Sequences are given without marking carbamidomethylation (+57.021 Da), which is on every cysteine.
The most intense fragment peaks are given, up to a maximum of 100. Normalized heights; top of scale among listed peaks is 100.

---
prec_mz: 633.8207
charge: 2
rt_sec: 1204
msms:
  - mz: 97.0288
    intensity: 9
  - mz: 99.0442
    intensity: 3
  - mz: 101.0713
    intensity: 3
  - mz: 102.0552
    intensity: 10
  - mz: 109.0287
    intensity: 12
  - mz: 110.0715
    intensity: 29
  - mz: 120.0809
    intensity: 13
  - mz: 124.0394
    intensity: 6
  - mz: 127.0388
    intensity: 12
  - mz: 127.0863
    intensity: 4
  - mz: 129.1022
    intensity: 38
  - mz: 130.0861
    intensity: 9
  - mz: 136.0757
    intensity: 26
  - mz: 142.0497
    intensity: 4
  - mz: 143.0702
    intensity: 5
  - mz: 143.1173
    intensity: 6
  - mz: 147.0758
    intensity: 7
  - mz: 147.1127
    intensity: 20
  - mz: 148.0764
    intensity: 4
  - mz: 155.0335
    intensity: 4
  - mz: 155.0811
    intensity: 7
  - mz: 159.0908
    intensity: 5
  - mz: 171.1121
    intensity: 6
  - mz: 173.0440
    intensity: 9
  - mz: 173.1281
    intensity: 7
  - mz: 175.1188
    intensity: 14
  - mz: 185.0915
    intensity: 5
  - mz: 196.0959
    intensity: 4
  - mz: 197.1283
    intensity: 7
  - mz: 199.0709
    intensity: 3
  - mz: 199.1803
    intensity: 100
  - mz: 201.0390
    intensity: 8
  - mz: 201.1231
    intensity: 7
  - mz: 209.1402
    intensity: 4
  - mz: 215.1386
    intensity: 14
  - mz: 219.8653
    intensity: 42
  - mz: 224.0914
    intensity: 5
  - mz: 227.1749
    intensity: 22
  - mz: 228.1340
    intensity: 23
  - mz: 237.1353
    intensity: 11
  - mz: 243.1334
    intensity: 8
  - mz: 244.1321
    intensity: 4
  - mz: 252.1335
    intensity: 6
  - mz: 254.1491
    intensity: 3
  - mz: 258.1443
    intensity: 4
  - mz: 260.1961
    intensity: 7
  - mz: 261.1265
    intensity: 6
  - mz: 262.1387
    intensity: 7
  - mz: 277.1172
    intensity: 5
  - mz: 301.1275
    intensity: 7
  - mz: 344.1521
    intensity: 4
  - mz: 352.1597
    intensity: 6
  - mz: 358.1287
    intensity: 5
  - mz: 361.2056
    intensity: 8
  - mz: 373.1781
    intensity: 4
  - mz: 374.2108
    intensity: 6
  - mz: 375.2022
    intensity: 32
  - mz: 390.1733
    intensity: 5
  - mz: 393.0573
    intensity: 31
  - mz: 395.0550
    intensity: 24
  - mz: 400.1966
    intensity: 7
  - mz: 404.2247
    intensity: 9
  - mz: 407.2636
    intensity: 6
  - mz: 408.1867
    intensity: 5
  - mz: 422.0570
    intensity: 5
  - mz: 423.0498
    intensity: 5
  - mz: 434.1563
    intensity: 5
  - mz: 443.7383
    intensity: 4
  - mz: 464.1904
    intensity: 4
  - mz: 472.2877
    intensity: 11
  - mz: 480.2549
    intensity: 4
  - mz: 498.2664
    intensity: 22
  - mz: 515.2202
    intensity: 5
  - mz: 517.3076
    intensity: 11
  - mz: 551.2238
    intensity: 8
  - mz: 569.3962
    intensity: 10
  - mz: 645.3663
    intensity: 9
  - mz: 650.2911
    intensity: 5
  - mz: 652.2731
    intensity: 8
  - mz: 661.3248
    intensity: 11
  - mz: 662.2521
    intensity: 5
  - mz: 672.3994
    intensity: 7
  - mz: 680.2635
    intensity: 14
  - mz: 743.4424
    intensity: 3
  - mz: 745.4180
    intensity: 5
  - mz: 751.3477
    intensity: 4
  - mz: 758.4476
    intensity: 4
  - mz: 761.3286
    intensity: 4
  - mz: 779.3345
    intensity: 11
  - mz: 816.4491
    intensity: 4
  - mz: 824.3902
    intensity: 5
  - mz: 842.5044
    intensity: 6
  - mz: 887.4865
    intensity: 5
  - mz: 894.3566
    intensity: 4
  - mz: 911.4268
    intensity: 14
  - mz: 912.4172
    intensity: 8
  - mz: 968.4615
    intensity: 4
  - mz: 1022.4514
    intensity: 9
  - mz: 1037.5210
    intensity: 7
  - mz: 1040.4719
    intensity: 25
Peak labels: 147.1127 (y1) | 262.1387 (y2) | 361.2056 (y3) | 498.2664 (y4) | 661.3248 (y5) | 824.3902 (y6) | 911.4268 (y7) | 1040.4719 (y8) | 227.1749 (b2) | 129.1022 (y1-H2O) | 130.0861 (y1-NH3) | 244.1321 (y2-H2O) | 480.2549 (y4-H2O) | 1022.4514 (y8-H2O) | 199.1803 (a2) | 352.1597 (int(HVD)) | 400.1966 (int(YHV)) | 464.1904 (int(YYH)) | 515.2202 (int(YHVD)) | 551.2238 (int(SYYH)) | 102.0552 (imm. E) | 110.0715 (imm. H) | 136.0757 (imm. Y)
Call: LIESYYHVDK, probability 0.99
Mods: none
Chemical formula: C59H87N13O18
Backbone bonds with an ion: 8 of 9
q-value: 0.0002
Protein: Rhoptry neck protein 3 (PF3D7_1252100, Q8I4R5)
Position in protein: 941-950
Observed mass: 1265.627 Da

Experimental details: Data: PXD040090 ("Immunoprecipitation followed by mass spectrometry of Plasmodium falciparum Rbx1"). Sample organism: Plasmodium falciparum 3D7. Recorded for this sample: treatment: Myc-Trap immunoprecipitation; extract: anti-Myc immunoprecipitate eluate. Cleaved with trypsin. Mass spectrometer Q Exactive HF, fragmentation HCD.